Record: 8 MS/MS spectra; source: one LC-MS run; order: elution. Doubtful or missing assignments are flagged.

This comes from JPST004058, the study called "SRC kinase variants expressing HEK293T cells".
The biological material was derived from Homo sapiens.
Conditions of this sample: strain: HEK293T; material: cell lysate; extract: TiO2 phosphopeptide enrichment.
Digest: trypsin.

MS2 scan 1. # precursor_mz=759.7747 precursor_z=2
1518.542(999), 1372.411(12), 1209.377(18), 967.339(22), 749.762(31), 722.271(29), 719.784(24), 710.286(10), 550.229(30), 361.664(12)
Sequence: YRDDGDEDY(ph)YK - 85%; or none of these - 15%
Mass error: +0.0 ppm
Peak annotations: 550.23 [b4] | 722.27 [b6] | 1209.38 [b9] | 1372.41 [b10] | 1518.54 [precursor]

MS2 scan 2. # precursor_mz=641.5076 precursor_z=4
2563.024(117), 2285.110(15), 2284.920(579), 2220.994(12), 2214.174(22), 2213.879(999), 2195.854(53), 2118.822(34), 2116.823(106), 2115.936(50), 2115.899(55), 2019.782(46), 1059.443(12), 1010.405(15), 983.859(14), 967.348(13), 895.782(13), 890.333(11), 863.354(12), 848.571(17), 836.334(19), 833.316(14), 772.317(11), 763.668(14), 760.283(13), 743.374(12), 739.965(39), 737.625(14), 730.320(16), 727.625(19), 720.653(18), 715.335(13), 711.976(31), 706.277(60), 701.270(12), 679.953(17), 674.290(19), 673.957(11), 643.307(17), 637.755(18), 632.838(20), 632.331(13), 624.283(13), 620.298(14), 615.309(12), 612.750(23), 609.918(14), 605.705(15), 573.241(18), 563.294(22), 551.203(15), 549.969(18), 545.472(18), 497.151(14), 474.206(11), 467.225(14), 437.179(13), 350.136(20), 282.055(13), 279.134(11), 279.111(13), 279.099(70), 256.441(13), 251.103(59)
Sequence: DYAPPPRDY(ph)TYRDY(ph)GHSSSR - 30%; or DYAPPPRDYTY(ph)RDY(ph)GHSSSR - 25%; or DYAPPPRDY(ph)TY(ph)RDYGHSSSR - 15%; or none of these - 30%
The doubt is over which residue is modified.
Peak annotations (top candidate): 251.10 [a2] | 279.10 [b2] | 350.14 [b3] | 551.20 [y12^3+] | 563.29 [int PPPRD] | 612.75 [y19^4+] | 701.27 [b11-18^2+] | 706.28 [y16^3+] | 967.35 [b14^2+] | 1010.41 [y15^2+] | 2019.78 [y15] | 2116.82 [y16] | 2195.85 [y17-18] | 2213.88 [y17] | 2284.92 [y18] | 2563.02 [precursor]

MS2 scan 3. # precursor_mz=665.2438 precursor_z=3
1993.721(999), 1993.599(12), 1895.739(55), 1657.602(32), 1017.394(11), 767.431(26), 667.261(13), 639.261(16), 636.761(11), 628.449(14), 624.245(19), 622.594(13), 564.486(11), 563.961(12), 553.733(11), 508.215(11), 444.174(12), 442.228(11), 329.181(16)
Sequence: GYDRY(ph)EDY(ph)DYRYR - 25%; or GY(ph)DRYEDY(ph)DYRYR - 20%; or none of these - 55%
The doubt is over which residue is modified.
Peak annotations (top candidate): 329.18 [y4^2+] | 508.22 [y6^2+] | 1993.72 [precursor]

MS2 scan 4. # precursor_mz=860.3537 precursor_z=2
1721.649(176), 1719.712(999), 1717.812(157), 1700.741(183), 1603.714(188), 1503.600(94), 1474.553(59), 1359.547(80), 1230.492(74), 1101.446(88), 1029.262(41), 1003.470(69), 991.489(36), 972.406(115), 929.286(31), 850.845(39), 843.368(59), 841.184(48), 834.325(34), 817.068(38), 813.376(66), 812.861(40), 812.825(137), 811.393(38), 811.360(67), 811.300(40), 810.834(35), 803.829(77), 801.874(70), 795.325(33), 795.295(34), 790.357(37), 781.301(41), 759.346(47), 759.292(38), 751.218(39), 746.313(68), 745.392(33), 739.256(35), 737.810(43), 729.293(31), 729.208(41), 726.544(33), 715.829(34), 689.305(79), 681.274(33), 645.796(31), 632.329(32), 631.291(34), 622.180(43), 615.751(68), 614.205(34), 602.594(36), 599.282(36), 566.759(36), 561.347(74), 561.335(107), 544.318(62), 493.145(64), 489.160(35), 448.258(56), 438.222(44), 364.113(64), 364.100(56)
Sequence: SSDTS(ph)GNEASEIESVK - 25%; or SSDT(ph)SGNEASEIESVK - 20%; or S(ph)SDTSGNEASEIESVK - 10%; or SS(ph)DTSGNEASEIESVK - 5%; or none of these - 40%
The doubt is over which residue is modified.
Peak annotations (top candidate): 729.21 [b7] | 811.36 [precursor-98^2+] | 929.29 [b9] | 991.49 [y9]

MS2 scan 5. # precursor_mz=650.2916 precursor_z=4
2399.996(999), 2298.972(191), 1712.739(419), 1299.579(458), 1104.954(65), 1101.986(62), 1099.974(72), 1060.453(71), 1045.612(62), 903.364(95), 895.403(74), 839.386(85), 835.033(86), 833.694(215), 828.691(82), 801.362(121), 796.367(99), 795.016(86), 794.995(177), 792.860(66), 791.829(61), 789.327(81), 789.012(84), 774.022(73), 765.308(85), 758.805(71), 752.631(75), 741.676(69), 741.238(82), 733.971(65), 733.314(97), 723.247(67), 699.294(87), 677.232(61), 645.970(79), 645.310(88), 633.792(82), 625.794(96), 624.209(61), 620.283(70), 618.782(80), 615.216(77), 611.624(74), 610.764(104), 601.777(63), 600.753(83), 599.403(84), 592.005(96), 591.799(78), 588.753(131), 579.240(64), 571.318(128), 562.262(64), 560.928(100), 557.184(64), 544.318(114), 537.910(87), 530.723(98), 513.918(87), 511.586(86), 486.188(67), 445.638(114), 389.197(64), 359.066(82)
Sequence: VVTTNY(ph)KPVANHQYNIEY(ph)ER - 70%; or none of these - 30%
Peak annotations: 511.59 [b13^3+] | 625.79 [precursor-98^4+] | 733.31 [y16^3+] | 758.81 [y11^2+] | 789.33 [y5] | 833.69 [y19^3+] | 839.39 [b14-18^2+] | 903.36 [y6] | 1299.58 [precursor^2+] | 1712.74 [y13] | 2298.97 [y17] | 2400.00 [y18]

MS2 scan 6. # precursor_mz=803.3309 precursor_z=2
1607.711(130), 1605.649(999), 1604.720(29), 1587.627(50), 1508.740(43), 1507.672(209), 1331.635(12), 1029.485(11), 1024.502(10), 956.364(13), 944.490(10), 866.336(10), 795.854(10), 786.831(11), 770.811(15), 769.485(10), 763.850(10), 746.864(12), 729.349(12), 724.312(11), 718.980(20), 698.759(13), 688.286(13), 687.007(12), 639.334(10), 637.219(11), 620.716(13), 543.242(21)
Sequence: KES(ph)GELY(ph)YSIEK - 45%; or KESGELY(ph)YS(ph)IEK - 5%; or none of these - 50%
The doubt is over which residue is modified.
Peak annotations (top candidate): 639.33 [y5] | 1605.65 [precursor]

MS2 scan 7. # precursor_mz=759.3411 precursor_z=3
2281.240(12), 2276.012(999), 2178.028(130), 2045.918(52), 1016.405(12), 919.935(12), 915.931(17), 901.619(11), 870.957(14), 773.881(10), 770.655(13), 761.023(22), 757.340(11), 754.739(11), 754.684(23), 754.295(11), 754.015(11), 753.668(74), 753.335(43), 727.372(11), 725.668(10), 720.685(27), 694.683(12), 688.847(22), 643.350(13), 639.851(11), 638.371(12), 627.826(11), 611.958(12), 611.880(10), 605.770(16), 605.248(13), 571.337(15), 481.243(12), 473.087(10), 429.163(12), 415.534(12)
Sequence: ETSEGKTS(ph)PS(ph)PIRIEEEVK - 45%; or ETSEGKT(ph)SPS(ph)PIRIEEEVK - 10%; or none of these - 45%
The doubt is over which residue is modified.
Peak annotations (top candidate): 429.16 [b4-18] | 639.85 [y11-98^2+] | 688.85 [y11^2+] | 753.34 [precursor-18^3+] | 753.67 [precursor-17^3+] | 773.88 [y13-98^2+] | 2045.92 [y17] | 2276.01 [precursor]

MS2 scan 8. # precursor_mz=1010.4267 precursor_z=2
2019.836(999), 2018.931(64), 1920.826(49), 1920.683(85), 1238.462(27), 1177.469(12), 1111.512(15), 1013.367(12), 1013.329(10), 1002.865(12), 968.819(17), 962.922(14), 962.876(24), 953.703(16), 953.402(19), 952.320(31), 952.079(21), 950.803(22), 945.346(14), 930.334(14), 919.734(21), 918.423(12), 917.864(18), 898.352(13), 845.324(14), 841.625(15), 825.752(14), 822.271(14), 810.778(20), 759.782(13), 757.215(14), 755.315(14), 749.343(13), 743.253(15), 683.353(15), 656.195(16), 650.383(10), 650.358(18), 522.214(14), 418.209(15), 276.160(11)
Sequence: (pyro)-QASIY(ph)RDENDDFQVEK - 40%; or (pyro)-QAS(ph)IYRDENDDFQVEK - 20%; or none of these - 40%
The doubt is over which residue is modified.
Peak annotations (top candidate): 276.16 [y2] | 650.36 [y5] | 2019.84 [precursor]